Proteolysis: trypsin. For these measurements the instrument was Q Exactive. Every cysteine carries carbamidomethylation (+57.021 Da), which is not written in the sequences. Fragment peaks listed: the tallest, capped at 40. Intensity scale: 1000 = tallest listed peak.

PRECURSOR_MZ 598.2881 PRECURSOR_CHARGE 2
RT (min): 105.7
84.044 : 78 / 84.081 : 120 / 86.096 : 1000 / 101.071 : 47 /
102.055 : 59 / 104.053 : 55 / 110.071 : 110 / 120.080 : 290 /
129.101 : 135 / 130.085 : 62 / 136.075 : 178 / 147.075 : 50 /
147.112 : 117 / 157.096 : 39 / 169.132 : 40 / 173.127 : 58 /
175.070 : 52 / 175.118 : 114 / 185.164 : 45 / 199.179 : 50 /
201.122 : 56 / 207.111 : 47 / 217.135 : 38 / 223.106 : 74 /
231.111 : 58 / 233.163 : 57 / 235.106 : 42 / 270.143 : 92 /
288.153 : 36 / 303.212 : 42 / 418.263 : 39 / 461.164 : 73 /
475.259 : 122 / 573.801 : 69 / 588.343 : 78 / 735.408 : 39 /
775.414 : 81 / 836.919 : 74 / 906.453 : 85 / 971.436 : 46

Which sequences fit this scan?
{"(-17.03)-QFSDFLGDRK": "99%"}

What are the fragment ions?
147.112	y1+
303.212	y2+
475.259	y4+
588.343	y5+
735.408	y6+
461.164	b4+
129.101	y1-H2O+
130.085	y1-NH3+
84.044	a1+
231.111	a2+
207.111	int. FS-CO
235.106	int. FS
84.081	Imm-K-NH3
86.096	Imm-L/I
101.071	Imm-Q
120.080	Imm-F
Another precursor seems to contribute: SSLMDIEASLK/2 at m/z 597.31, with b2+ 175.070, b3+ 288.153, y4+ 418.263, y7+ 775.414, y8+ 906.453